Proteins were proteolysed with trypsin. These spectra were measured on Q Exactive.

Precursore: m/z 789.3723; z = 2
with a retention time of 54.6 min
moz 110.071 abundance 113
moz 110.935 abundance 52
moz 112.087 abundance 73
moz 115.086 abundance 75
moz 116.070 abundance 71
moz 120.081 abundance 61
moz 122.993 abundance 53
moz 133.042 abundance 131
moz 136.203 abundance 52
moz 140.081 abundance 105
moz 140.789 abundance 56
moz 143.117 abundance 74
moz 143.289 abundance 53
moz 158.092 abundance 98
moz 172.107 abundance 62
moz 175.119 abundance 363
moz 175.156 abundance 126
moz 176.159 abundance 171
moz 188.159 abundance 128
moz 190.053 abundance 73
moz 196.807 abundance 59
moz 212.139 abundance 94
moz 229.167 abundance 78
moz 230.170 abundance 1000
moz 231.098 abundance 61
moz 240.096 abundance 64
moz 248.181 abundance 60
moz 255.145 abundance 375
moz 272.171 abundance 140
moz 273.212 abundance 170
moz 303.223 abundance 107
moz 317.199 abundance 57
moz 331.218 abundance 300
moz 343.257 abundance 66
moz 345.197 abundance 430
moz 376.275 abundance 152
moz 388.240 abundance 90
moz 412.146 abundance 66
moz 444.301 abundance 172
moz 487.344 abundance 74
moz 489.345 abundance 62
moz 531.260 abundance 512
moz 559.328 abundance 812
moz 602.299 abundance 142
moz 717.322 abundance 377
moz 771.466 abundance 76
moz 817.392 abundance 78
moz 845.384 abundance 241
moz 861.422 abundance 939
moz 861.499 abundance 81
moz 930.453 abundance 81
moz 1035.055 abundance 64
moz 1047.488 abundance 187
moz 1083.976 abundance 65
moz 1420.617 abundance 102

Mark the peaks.
112.087 (immonium R-NH3), 133.042 (immonium C(cam)), 158.092 (y1-NH3), 175.119 (y1), 230.170 (cleaved tag), 255.145 (y2-NH3), 272.171 (y2), 317.199 (a1), 345.197 (b1), 388.240 (a2), 531.260 (b3), 602.299 (b4), 717.322 (b5), 817.392 (a7), 845.384 (b7), 861.422 (y8), 1047.488 (y10)

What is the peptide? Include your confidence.
[TMT6plex]-DADAN[Deamidated]AGLTSC[Carbamidomethyl]PR
Confidence: very strong, 99%